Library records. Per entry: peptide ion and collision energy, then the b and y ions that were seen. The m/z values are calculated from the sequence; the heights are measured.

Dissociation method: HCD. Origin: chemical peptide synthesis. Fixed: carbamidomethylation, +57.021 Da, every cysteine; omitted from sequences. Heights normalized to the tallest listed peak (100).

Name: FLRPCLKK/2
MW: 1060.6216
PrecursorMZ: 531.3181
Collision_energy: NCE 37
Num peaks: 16
147.113 82 y(1)
261.160 11 b(2)
275.208 25 y(2)
337.676 11 b(5)++
388.292 4 y(3)
401.242 2 y(6)++
417.261 60 b(3)
457.784 4 y(7)++
458.265 4 b(7)++
514.314 4 b(4)
645.375 18 y(5)
674.344 67 b(5)
787.428 58 b(6)
801.476 11 y(6)
914.560 5 y(7)
915.523 100 b(7)

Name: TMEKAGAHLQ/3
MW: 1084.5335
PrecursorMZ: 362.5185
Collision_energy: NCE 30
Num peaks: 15
147.076 100 y(1)
233.095 37 b(2)
260.160 29 y(2)
362.138 2 b(3)
362.709 21 y(7)++
397.219 26 y(3)
413.697 3 b(8)++
427.230 10 y(8)++
468.257 8 y(4)
492.750 16 y(9)++
525.278 43 y(5)
596.315 78 y(6)
724.410 28 y(7)
826.388 3 b(8)
853.453 9 y(8)

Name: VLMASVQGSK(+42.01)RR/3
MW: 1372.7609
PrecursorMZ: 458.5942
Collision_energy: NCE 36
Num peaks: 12
175.119 13 y(1)
213.160 16 b(2)
323.193 1 y(5)++
387.222 4 y(6)++
436.757 4 y(7)++
480.273 20 y(8)++
515.791 43 y(9)++
581.311 100 y(10)++
637.854 32 y(11)++
645.379 2 y(5)
773.438 2 y(6)
1030.575 1 y(9)

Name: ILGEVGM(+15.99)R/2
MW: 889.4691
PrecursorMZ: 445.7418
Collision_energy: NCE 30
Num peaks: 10
175.119 5 y(1)
227.175 22 b(2)
284.197 4 b(3)
379.176 11 y(3)
389.200 2 y(7)++
413.239 1 b(4)
478.244 17 y(4)
607.287 6 y(5)
664.308 100 y(6)
777.392 27 y(7)

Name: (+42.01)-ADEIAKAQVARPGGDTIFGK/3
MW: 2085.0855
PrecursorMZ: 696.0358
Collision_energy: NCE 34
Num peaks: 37
147.113 25 y(1)
204.134 69 y(2)
229.082 51 b(2)
351.203 65 y(3)
358.124 100 b(3)
446.232 2 y(9)++
464.287 3 y(4)
471.209 34 b(4)
524.283 1 y(10)++
542.246 8 b(5)
559.801 4 y(11)++
565.334 10 y(5)
598.325 6 b(11)++
609.336 5 y(12)++
670.341 1 b(6)
673.365 9 y(13)++
708.883 35 y(14)++
741.378 5 b(7)
761.386 12 b(15)++
772.931 23 y(15)++
794.404 2 y(8)
808.449 46 y(16)++
811.910 16 b(16)++
864.991 11 y(17)++
868.452 8 b(17)++
869.436 5 b(8)
891.457 10 y(9)
929.513 2 y(18)++
941.987 2 b(18)++
970.497 1 b(19)++
987.026 2 y(19)++
1039.542 2 b(10)
1118.595 4 y(11)
1195.643 4 b(11)
1217.664 3 y(12)
1345.722 2 y(13)
1416.759 4 y(14)

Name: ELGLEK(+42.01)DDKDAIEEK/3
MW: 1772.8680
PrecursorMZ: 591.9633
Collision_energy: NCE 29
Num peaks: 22
147.113 12 y(1)
243.134 8 b(2)
276.155 15 y(2)
300.155 7 b(3)
405.198 10 y(3)
413.239 1 b(4)
416.724 4 y(7)++
474.238 8 y(8)++
518.282 7 y(4)
531.751 9 y(9)++
589.319 8 y(5)
616.804 45 y(10)++
681.325 84 y(11)++
704.346 9 y(6)
737.867 11 y(12)++
766.378 100 y(13)++
822.920 5 y(14)++
832.441 4 y(7)
947.468 4 y(8)
1062.495 7 y(9)
1232.600 2 y(10)
1256.600 3 b(11)

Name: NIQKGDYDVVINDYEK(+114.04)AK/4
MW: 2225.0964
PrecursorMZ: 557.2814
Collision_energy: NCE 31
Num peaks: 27
147.113 18 y(1)
218.150 19 y(2)
228.134 39 b(2)
356.193 6 b(3)
376.701 10 y(5)++
434.214 4 y(6)++
460.288 57 y(3)
467.717 25 b(8)++
491.235 18 y(7)++
517.251 28 b(9)++
541.309 4 b(5)
547.777 30 y(8)++
566.785 11 b(10)++
589.330 91 y(4)
597.312 14 y(9)++
646.846 3 y(10)++
656.336 15 b(6)
704.359 8 y(11)++
737.862 5 b(13)++
752.394 59 y(5)
867.421 79 y(6)
934.427 57 b(8)
981.464 100 y(7)
1033.495 41 b(9)
1094.548 29 y(8)
1132.563 24 b(10)
1193.616 5 y(9)